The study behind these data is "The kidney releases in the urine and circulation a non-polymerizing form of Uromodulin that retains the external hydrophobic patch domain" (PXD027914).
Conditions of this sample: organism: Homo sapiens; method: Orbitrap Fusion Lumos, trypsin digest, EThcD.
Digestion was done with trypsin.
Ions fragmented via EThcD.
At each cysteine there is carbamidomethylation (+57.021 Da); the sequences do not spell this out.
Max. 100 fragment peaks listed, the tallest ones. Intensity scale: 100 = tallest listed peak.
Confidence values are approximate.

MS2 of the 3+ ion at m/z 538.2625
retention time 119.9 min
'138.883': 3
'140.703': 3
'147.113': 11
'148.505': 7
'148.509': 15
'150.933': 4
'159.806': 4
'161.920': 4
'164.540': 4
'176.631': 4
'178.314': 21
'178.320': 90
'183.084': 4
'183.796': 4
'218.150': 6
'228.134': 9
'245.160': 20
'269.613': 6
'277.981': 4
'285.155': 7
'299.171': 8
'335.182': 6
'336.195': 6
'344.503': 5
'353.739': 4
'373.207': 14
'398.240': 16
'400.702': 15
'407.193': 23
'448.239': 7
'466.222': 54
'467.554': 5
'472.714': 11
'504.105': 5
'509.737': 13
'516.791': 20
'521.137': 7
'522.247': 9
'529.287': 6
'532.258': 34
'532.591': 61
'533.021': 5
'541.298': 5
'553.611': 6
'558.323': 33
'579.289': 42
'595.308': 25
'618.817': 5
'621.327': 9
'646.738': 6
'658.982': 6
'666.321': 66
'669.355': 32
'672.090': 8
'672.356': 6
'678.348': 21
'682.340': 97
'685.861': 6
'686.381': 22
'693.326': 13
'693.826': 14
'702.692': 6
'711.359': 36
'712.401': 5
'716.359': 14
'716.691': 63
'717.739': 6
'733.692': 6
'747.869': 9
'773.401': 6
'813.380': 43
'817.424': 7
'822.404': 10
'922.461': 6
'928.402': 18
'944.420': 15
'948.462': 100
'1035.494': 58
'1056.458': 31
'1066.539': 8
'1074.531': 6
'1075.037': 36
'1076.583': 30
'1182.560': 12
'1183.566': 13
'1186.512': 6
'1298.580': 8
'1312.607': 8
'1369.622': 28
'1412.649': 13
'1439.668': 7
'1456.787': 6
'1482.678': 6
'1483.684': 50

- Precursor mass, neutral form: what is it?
  1611.766 Da [(m/z − 1.00728) × 3].

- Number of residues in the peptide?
  The peptide has 14 residues.

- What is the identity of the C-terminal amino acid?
  The residue is lysine (K).

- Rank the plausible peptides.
  1. LNAIEQMMSFETAK (0.99)

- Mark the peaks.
  147.11 [y1], 218.15 [y2], 448.24 [y4], 595.31 [y5], 682.34 [y6], 813.38 [y7], 407.19 [y7(2+)], 944.42 [y8], 472.71 [y8(2+)], 693.33 [y12(2+)], 579.29 [z5], 666.32 [z6], 928.40 [z8], 1056.46 [z9], 1298.58 [z11], 1369.62 [z12], 228.13 [b2], 299.17 [b3], 541.30 [b5], 669.36 [b6], 245.16 [c2], 558.32 [c5], 686.38 [c6], 817.42 [c7], 948.46 [c8], 1035.49 [c9], 1182.56 [c10], 1412.65 [c12], 1483.68 [c13], 1186.51 [z10+H], 1482.68 [c13-H], 532.26 [parent-H2O(3+)], 532.59 [parent-H2O(3+)+i], 693.83 [y12(2+)+i], 1183.57 [c10+i]

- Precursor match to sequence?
  Error in ppm: +1.2 (calculated m/z 538.2618).